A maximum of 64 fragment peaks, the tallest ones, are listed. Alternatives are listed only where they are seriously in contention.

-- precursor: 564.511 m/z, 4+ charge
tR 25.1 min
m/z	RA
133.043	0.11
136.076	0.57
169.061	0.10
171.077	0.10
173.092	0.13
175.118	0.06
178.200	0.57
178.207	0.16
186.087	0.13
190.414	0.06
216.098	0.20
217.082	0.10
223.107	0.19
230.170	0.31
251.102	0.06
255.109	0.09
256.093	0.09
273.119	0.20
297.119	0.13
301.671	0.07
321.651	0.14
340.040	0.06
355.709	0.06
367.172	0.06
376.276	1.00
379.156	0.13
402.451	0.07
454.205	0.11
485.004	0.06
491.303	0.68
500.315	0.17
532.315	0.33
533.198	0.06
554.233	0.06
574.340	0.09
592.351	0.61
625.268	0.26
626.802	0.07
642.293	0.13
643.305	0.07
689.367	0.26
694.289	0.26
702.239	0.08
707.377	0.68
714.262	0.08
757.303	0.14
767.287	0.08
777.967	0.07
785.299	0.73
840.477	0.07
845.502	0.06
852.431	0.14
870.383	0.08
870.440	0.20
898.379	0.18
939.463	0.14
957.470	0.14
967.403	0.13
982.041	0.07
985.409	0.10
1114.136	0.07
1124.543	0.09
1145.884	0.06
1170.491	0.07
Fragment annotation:
376.276 y1
785.299 b9
707.377 y4
491.303 y2
592.351 y3
136.076 immonium Y
230.170 cleaved tag
625.268 b8
689.367 y4-H2O
216.098 int(SQ)
273.119 int(SQG)
870.440 y5
223.107 int(SY-CO)
898.379 b10
757.303 a9
852.431 y5-H2O
939.463 y6-H2O
957.470 y6
186.087 int(QG)
173.092 b2
967.403 b11-H2O
454.205 b5
133.043 immonium C(cam)
985.409 b11
217.082 int(DT)
574.340 y3-H2O
1124.543 y8-H2O
255.109 int(SQG-H2O)
870.383 a10
767.287 b9-H2O
626.802 y9-H2O^2+
1170.491 b13
251.102 int(SY)
367.172 b4
Peptide call: ATGHSGGGC[+57.0215]ISQGQSYDTDK[+229.1629] [0.99]
Bonds covered: 14 of 19
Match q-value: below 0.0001
Protein: Ketosamine-3-kinase (Fn3krp, Q8K274)
Organism: Mus musculus
Observed mass: 2254.015 Da
Order not shown by the fragments: A1-T2, G3-H4, Q12-G13

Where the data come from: Origin (species): Mus musculus. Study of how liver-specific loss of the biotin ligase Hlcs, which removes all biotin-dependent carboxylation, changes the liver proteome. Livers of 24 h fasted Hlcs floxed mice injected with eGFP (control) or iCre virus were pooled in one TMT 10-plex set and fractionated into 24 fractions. Sample details: run type: fraction series; material: liver; genotype: Hlcs floxed; time: 24 h fasted; tmt mix: eGFP-injected control and iCre-injected Hlcs liver knockout; fraction: 14. Protease used: trypsin. Instrument used: Orbitrap Fusion Lumos. Fragmentation used: HCD.